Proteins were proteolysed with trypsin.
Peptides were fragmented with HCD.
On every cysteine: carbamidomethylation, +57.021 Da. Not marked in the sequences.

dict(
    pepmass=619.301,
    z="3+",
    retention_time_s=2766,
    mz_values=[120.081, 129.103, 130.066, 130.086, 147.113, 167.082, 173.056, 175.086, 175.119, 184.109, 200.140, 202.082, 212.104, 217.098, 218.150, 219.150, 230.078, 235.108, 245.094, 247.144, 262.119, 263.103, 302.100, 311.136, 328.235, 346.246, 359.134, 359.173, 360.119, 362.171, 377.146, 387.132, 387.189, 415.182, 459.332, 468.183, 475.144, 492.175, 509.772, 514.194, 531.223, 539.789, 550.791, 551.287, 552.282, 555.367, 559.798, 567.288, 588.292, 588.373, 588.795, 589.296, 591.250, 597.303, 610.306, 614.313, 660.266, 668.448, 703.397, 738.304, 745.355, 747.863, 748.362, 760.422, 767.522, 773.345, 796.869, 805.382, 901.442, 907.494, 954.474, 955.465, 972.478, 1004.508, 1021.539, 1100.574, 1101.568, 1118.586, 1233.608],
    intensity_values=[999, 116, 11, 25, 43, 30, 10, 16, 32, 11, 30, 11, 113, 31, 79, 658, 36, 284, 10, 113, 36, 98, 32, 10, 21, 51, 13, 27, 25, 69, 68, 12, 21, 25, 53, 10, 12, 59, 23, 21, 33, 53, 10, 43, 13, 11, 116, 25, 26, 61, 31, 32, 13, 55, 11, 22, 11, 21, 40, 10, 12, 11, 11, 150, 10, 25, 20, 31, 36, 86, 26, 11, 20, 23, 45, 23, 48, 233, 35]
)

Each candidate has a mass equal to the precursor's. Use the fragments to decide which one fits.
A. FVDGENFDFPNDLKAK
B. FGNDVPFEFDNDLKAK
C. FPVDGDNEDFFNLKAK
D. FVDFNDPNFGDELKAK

FVDFNDPNFGDELKAK, candidate D. Compare the matched b and y ions: 8 for A, 4 for B, 4 for C and 17 for D.

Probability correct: 99%
Matched peaks:
120.081 imm. F
219.150 a2
235.108 int. DF-28
1118.586 y10
760.422 y7
129.103 y1-18
559.798 y10^2
212.104 int. PN
247.144 b2
263.103 int. DF
907.494 y8
218.150 y2
362.171 b3
377.146 int. DFN
588.373 y5
492.175 int. DFND
459.332 y4
346.246 y3
1101.568 y10-17
1021.539 y9
147.113 y1
551.287 y10-17^2
703.397 y6
230.078 int. ND
262.119 int. FN
1233.608 y11
531.223 int. PNFGD
302.100 int. GDE
805.382 y14^2
200.140 y2-18
359.173 int. PNF
415.182 int. GDEL
130.086 y1-17
1004.508 y9-17
1100.574 y10-18
328.235 y3-18
796.869 y14-17^2
660.266 int. PNFGDE
748.362 y13^2 isotope
202.082 int. ND-28
747.863 y13^2
184.109 int. PN-28
550.791 y10-18^2
173.056 int. GD
738.304 b6